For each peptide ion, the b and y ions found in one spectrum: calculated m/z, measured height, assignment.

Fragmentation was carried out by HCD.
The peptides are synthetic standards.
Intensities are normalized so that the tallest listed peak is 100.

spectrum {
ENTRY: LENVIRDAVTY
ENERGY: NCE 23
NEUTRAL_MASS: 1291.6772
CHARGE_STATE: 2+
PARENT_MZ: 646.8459
peak 182.081 22 = y1; peak 243.134 17 = b2; peak 283.129 90 = y2; peak 357.177 8 = b3; peak 382.197 4 = y3; peak 420.732 1 = b7++; peak 453.234 1 = y4; peak 456.245 18 = b4; peak 456.251 18 = b8++; peak 505.785 14 = b9++
peak 525.783 2 = y9++; peak 556.309 33 = b10++; peak 568.261 1 = y5; peak 569.329 2 = b5; peak 590.304 1 = y10++; peak 724.362 9 = y6; peak 725.430 4 = b6; peak 837.446 18 = y7; peak 840.457 2 = b7; peak 911.495 19 = b8
peak 936.515 5 = y8; peak 1010.563 100 = b9; peak 1050.558 22 = y9; peak 1111.611 20 = b10; peak 1179.600 2 = y10
}

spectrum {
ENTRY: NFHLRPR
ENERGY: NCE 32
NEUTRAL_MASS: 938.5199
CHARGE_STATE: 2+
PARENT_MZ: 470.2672
peak 175.119 36 = y1; peak 262.119 7 = b2; peak 272.172 51 = y2; peak 339.712 100 = y5++; peak 399.178 45 = b3; peak 413.246 47 = y6++; peak 428.273 13 = y3; peak 512.262 7 = b4; peak 541.357 36 = y4; peak 668.363 23 = b5
peak 678.416 32 = y5; peak 765.415 8 = b6
}

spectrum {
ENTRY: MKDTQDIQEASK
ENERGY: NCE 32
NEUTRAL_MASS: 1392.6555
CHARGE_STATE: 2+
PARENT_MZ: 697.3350
peak 147.113 18 = y1; peak 234.145 37 = y2; peak 260.143 36 = b2; peak 305.182 30 = y3; peak 360.155 1 = b6++; peak 375.170 31 = b3; peak 434.225 27 = y4; peak 476.217 7 = b4; peak 480.726 2 = b8++; peak 545.248 15 = b9++
peak 562.283 29 = y5; peak 604.276 7 = b5; peak 624.282 1 = b11++; peak 631.815 60 = y11++; peak 675.367 30 = y6; peak 719.303 14 = b6; peak 790.394 35 = y7; peak 832.387 9 = b7; peak 918.453 19 = y8; peak 960.445 7 = b8
peak 1019.500 41 = y9; peak 1089.488 7 = b9; peak 1134.527 100 = y10; peak 1160.525 9 = b10; peak 1247.557 3 = b11; peak 1262.622 8 = y11
}

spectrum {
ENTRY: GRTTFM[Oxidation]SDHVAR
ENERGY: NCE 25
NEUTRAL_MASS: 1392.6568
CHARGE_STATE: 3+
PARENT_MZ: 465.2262
peak 158.092 3 = b3++; peak 175.119 19 = y1; peak 214.130 9 = b2; peak 241.645 100 = y4++; peak 246.156 40 = y2; peak 282.150 5 = b5++; peak 299.159 20 = y5++; peak 315.178 3 = b3; peak 342.675 25 = y6++; peak 345.224 77 = y3
peak 355.668 29 = b6++; peak 399.184 5 = b7++; peak 416.193 25 = y7++; peak 416.225 23 = b4; peak 456.698 7 = b8++; peak 482.283 89 = y4; peak 489.727 12 = y8++; peak 525.227 49 = b9++; peak 540.251 5 = y9++; peak 563.294 71 = b5
peak 574.761 14 = b10++; peak 590.774 21 = y10++; peak 597.310 30 = y5; peak 610.280 9 = b11++; peak 684.342 66 = y6; peak 710.329 13 = b6; peak 797.361 5 = b7; peak 831.378 9 = y7; peak 912.388 32 = b8
}

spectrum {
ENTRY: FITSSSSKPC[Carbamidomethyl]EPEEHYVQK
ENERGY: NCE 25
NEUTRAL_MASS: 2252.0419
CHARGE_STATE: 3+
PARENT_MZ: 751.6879
peak 147.113 2 = y1; peak 261.160 33 = b2; peak 275.171 1 = y2; peak 362.207 7 = b3; peak 374.240 2 = y3; peak 515.254 9 = y8++; peak 537.303 2 = y4; peak 674.362 2 = y5; peak 708.317 2 = y11++; peak 772.364 2 = y12++
peak 803.405 1 = y6; peak 815.880 3 = y13++; peak 859.396 12 = y14++; peak 902.912 13 = y15++; peak 940.412 2 = b16++; peak 946.428 27 = y16++; peak 996.952 100 = y17++; peak 1029.500 5 = y8; peak 1053.494 3 = y18++; peak 1053.975 5 = b18++
peak 1224.557 2 = b11; peak 1415.626 6 = y11
}

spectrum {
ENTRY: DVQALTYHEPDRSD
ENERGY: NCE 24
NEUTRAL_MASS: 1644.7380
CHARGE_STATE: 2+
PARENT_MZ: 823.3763
peak 215.103 14 = b2; peak 221.077 3 = y2; peak 343.161 53 = b3; peak 377.178 30 = y3; peak 414.198 83 = b4; peak 527.282 30 = b5; peak 560.239 14 = y9++; peak 589.258 100 = y5; peak 616.781 24 = y10++; peak 628.330 22 = b6
peak 652.299 34 = y11++; peak 713.341 21 = b12++; peak 716.329 65 = y12++; peak 718.300 54 = y6; peak 756.857 25 = b13++; peak 765.863 55 = y13++; peak 791.393 4 = b7; peak 855.359 72 = y7; peak 928.452 26 = b8; peak 1018.422 48 = y8
peak 1057.495 47 = b9; peak 1119.470 77 = y9; peak 1232.554 28 = y10; peak 1269.575 11 = b11; peak 1303.591 30 = y11; peak 1431.650 4 = y12
}

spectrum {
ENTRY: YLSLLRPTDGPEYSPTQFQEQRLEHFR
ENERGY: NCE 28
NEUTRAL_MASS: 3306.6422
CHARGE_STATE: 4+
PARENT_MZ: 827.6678
peak 175.119 4 = y1; peak 277.155 37 = b2; peak 322.187 1 = y2; peak 364.187 10 = b3; peak 459.246 6 = y3; peak 477.271 3 = b4; peak 493.270 4 = y7++; peak 558.806 1 = b10++; peak 572.625 15 = y13+++; peak 588.289 1 = y4
peak 590.355 2 = b5; peak 601.636 5 = y14+++; peak 607.332 2 = b11++; peak 621.821 2 = y9++; peak 655.990 1 = y15+++; peak 671.854 7 = b12++; peak 695.355 5 = y10++; peak 701.373 1 = y5; peak 731.355 7 = y17+++; peak 746.456 7 = b6
peak 750.363 2 = y18+++; peak 753.385 4 = b13++; peak 759.384 4 = y11++; peak 796.901 3 = b14++; peak 809.908 7 = y12++; peak 854.738 4 = y21+++; peak 858.434 60 = y13++; peak 901.950 29 = y14++; peak 906.772 9 = y22+++; peak 944.467 15 = y23+++
peak 982.161 9 = y24+++; peak 983.482 24 = y15++; peak 1011.172 100 = y25+++; peak 1048.003 4 = y16++; peak 1048.867 5 = y26+++; peak 1059.583 5 = b9; peak 1096.530 3 = y17++; peak 1097.544 2 = b19++; peak 1116.605 7 = b10; peak 1125.040 10 = y18++
peak 1281.604 2 = y21++; peak 1342.700 5 = b12; peak 1505.763 1 = b13; peak 1592.796 1 = b14
}

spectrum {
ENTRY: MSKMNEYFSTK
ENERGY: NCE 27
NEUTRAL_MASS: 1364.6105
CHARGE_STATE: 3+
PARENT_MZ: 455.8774
peak 147.113 12 = y1; peak 219.080 3 = b2; peak 241.634 2 = y4++; peak 248.160 11 = y2; peak 323.166 3 = y5++; peak 335.193 26 = y3; peak 347.175 8 = b3; peak 361.154 3 = b6++; peak 442.686 1 = b7++; peak 478.215 3 = b4
peak 482.261 43 = y4; peak 574.276 13 = y9++; peak 592.258 3 = b5; peak 617.792 100 = y10++; peak 645.324 30 = y5; peak 721.301 12 = b6; peak 774.367 9 = y6; peak 884.364 2 = b7; peak 888.410 17 = y7; peak 1019.450 34 = y8
peak 1031.432 1 = b8
}

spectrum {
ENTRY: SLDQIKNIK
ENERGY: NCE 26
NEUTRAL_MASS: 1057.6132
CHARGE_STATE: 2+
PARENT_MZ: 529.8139
peak 147.113 27 = y1; peak 201.123 39 = b2; peak 260.197 7 = y2; peak 316.150 14 = b3; peak 372.242 13 = y6++; peak 374.240 18 = y3; peak 400.219 1 = b7++; peak 429.756 77 = y7++; peak 444.209 17 = b4; peak 486.298 17 = y8++
peak 502.335 31 = y4; peak 557.293 11 = b5; peak 615.419 27 = y5; peak 685.388 4 = b6; peak 743.477 21 = y6; peak 799.431 21 = b7; peak 858.504 100 = y7; peak 912.515 25 = b8
}

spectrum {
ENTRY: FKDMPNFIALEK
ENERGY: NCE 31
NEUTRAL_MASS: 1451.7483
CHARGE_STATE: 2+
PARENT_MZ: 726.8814
peak 147.113 14 = y1; peak 276.171 31 = b2; peak 389.239 11 = y3; peak 391.198 45 = b3; peak 460.277 26 = y4; peak 466.266 2 = y8++; peak 522.238 17 = b4; peak 573.361 9 = y5; peak 619.291 1 = b5; peak 653.347 29 = y11++
peak 720.429 7 = y6; peak 733.334 3 = b6; peak 834.472 6 = y7; peak 880.402 4 = b7; peak 931.525 100 = y8; peak 993.486 5 = b8; peak 1062.565 27 = y9; peak 1064.523 7 = b9; peak 1177.592 82 = y10; peak 1177.607 82 = b10
peak 1305.687 2 = y11; peak 1306.650 4 = b11
}

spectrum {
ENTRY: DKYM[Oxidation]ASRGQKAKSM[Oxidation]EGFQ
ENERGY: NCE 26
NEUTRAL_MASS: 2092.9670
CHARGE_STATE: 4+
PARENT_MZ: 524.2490
peak 147.076 27 = y1; peak 244.129 4 = b2; peak 294.145 2 = y2; peak 407.193 1 = b3; peak 418.208 1 = b11+++; peak 434.703 1 = b7++; peak 460.907 1 = b12+++; peak 527.243 1 = b9++; peak 538.929 2 = b14+++; peak 563.268 1 = y15+++
peak 581.943 5 = b15+++; peak 591.290 1 = b10++; peak 600.950 29 = b16+++; peak 617.622 6 = y16+++; peak 649.973 100 = b17+++; peak 844.398 1 = y15++; peak 900.922 1 = b16++
}

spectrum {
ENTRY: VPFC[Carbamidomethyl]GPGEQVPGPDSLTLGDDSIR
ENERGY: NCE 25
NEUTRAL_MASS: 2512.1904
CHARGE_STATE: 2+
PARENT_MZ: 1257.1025
peak 175.119 10 = y1; peak 197.128 4 = b2; peak 288.203 1 = y2; peak 344.197 2 = b3; peak 375.235 14 = y3; peak 490.262 13 = y4; peak 504.228 7 = b4; peak 561.249 7 = b5; peak 605.289 2 = y5; peak 662.310 17 = y6
peak 715.323 3 = b7; peak 775.394 7 = y7; peak 844.366 12 = b8; peak 876.442 10 = y8; peak 972.424 24 = b9; peak 976.982 9 = y19++; peak 989.526 2 = y9; peak 1005.492 9 = y20++; peak 1071.493 89 = b10; peak 1076.558 15 = y10
peak 1085.508 7 = y21++; peak 1159.042 5 = y22++; peak 1168.546 3 = b11; peak 1207.568 15 = y23++; peak 1225.567 6 = b12; peak 1288.638 5 = y12; peak 1345.659 6 = y13; peak 1437.647 5 = b14; peak 1442.712 100 = y14; peak 1541.781 10 = y15
peak 1637.763 2 = b16; peak 1669.839 3 = y16; peak 1851.895 2 = b18; peak 1952.956 2 = y19
}